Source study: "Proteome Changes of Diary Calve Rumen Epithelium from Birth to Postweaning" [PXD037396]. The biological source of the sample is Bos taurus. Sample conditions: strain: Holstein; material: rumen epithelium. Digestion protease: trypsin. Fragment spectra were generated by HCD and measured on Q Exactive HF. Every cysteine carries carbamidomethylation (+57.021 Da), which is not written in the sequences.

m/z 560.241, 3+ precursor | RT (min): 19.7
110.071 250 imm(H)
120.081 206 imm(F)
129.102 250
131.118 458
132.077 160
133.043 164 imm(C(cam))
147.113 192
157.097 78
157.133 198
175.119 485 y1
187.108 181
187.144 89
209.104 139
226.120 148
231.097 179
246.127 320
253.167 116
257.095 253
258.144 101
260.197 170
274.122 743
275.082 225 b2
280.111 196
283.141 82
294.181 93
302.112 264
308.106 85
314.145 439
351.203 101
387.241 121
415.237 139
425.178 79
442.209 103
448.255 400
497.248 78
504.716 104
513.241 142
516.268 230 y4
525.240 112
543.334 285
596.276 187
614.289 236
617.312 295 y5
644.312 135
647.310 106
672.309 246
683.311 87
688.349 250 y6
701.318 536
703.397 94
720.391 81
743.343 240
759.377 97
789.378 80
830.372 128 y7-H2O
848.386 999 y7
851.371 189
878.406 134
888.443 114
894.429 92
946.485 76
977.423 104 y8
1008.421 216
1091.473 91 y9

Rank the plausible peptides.
NCVDVNECATGFHR
Chance of being right: 0.99